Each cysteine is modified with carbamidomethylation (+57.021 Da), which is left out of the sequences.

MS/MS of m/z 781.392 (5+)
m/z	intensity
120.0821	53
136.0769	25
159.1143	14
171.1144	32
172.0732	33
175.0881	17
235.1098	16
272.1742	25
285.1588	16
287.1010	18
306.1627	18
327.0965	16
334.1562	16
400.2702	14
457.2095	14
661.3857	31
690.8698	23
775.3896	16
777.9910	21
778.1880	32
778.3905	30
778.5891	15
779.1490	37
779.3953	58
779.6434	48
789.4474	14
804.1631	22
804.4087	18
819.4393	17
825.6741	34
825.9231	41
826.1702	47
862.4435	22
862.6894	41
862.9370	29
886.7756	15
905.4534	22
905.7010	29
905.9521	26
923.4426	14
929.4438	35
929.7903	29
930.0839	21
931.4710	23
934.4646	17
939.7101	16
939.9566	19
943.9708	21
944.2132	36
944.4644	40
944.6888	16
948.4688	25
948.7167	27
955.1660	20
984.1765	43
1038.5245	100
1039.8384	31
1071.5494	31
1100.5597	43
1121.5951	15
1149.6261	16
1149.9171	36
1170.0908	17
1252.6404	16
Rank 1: IGNGDFSVYSASTHKFLYYDEKKMANFQNFKPR
Certainty: 0.99
Modifications: none; Chemical formula: C179H260N46O51S; Monoisotopic mass: 3901.8886 Da; Bonds covered: 18 of 32; Source protein: Hypoxia-inducible factor 1-alpha inhibitor (HIF1AN, Q9NWT6); Location: 85-117; Taxon: Homo sapiens; Observed mass: 3901.924 Da; Order taken from the database: I1-G2, G4-D5, S12-K15, F16-D20, E21-K22, A25-F27, N29-F30, P32-R33
Assignments:
120.0821	53	Imm-F
136.0769	25	Imm-Y
159.1143	14	n/a
171.1144	32	b2
172.0732	33	n/a
175.0881	17	n/a
235.1098	16	n/a
272.1742	25	y2
285.1588	16	b3
287.1010	18	int(NGD)
306.1627	18	n/a
327.0965	16	n/a
334.1562	16	n/a
400.2702	14	y3
457.2095	14	b5
661.3857	31	y5
690.8698	23	y11 2+
775.3896	16	n/a
777.9910	21	precursor-NH3 5+
778.1880	32	precursor-NH3 5+ iso1
778.3905	30	precursor-NH3 5+ iso2
778.5891	15	precursor-NH3 5+ iso3
779.1490	37	n/a
779.3953	58	n/a
779.6434	48	n/a
789.4474	14	y6
804.1631	22	n/a
804.4087	18	n/a
819.4393	17	y13 2+
825.6741	34	n/a
825.9231	41	n/a
826.1702	47	n/a
862.4435	22	n/a
862.6894	41	n/a
862.9370	29	n/a
886.7756	15	n/a
905.4534	22	n/a
905.7010	29	n/a
905.9521	26	n/a
923.4426	14	n/a
929.4438	35	n/a
929.7903	29	n/a
930.0839	21	n/a
931.4710	23	y22 3+
934.4646	17	n/a
939.7101	16	n/a
939.9566	19	n/a
943.9708	21	n/a
944.2132	36	n/a
944.4644	40	n/a
944.6888	16	n/a
948.4688	25	n/a
948.7167	27	n/a
955.1660	20	y23 3+
984.1765	43	y24 3+
1038.5245	100	y25 3+
1039.8384	31	n/a
1071.5494	31	y26 3+
1100.5597	43	y27 3+
1121.5951	15	y9
1149.6261	16	n/a
1149.9171	36	n/a
1170.0908	17	y18 2+
1252.6404	16	y10

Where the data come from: The sample was sourced from Homo sapiens. Fragmentation was done with HCD.